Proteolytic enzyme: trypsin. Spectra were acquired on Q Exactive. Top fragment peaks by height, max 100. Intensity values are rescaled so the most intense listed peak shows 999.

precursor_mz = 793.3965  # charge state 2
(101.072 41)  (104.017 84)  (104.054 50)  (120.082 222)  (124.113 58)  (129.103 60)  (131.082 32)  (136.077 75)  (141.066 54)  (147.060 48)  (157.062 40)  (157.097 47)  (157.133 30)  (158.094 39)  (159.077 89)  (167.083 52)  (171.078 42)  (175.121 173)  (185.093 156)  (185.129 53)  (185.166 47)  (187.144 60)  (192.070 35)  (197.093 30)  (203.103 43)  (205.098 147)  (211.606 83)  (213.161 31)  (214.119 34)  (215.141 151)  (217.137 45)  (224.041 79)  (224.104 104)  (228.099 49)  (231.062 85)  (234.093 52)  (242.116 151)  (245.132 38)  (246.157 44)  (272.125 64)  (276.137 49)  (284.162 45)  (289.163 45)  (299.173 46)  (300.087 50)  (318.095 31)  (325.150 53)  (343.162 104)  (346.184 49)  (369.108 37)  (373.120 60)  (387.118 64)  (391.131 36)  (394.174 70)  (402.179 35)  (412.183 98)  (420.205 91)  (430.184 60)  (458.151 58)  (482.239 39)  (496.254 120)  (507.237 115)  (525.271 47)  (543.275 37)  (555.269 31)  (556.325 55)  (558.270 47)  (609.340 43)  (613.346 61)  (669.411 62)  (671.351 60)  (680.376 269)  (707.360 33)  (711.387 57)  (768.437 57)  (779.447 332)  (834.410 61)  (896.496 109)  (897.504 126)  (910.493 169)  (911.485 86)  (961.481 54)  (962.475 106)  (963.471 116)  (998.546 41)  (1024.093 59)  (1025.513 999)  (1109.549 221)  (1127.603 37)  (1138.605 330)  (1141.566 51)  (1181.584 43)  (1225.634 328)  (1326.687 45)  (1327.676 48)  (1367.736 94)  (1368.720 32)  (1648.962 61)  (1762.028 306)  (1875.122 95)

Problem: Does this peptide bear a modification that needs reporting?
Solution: Reportable modification: yes; deamidation on N7.

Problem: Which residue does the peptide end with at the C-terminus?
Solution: Arginine, symbol R.

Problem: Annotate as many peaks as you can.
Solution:
175.121	y1
246.157	y2
496.254	y4
609.340	y5
680.376	y6
779.447	y7
910.493	y8
1025.513	y9
1138.605	y10
1225.634	y11
1326.687	y12
159.077	b2
158.094	y1-17
141.066	b2-18
242.116	b3-18
343.162	b4-18
543.275	b6-18
131.082	a2
104.054	Imm-M
136.077	Imm-Y

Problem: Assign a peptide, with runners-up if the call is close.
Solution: GTTTSLN[Deamidated]MVALSYAR 0.99